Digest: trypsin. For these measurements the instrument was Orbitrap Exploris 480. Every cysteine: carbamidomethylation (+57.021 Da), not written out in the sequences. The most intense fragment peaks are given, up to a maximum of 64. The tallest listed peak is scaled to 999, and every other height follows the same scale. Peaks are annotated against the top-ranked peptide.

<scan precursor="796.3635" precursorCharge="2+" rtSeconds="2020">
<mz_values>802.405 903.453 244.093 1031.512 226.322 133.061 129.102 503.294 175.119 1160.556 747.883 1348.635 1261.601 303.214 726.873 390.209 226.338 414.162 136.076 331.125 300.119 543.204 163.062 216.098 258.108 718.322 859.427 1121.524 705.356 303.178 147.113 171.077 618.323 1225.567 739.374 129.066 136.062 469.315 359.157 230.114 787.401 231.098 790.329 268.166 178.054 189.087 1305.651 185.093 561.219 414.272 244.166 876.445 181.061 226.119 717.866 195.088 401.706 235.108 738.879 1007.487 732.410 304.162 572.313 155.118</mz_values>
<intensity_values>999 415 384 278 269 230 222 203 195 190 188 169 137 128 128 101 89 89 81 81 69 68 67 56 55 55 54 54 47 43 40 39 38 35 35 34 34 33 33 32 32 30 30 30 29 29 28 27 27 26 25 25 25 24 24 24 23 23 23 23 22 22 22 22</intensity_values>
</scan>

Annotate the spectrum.
| m/z | ion |
|---|---|
| 175.119 | y1 +R |
| 303.178 | y2 +Q |
| 390.209 | y3 +S |
| 503.294 | y4 +L |
| 618.323 | y5 +D |
| 705.356 | y6 +S |
| 802.405 | y7 +P |
| 401.706 | y7(2+) |
| 903.453 | y8 +T |
| 1031.512 | y9 +Q |
| 1160.556 | y10 +E |
| 1261.601 | y11 +T |
| 1348.635 | y12 +S |
| 244.093 | b2 +DQ |
| 331.125 | b3 +S |
| 561.219 | b5 +TE |
| 790.329 | b7 +QT |
| 414.162 | b4-H2O |
| 543.204 | b5-H2O |
| 216.098 | a2 |
| 171.077 | internal ST-H2O |
| 185.093 | internal PS |
| 189.087 | internal ST |
| 230.114 | internal QT |
| 231.098 | internal TE |
| 258.108 | internal EQ |
| 300.119 | internal PSD |
| 359.157 | internal TEQ |

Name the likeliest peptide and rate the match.
DQSTEQTPSDLSQR, almost certain, 99%

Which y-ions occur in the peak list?
y1, y2, y3, y4, y5, y6, y7, y8, y9, y10, y11 and y12.

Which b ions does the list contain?
b2, b3, b5 and b7.

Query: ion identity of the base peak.
m/z 802.405 represents y7, namely the last 7 residues (PSDLSQR), charge 1+.

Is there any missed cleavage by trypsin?
No site was missed.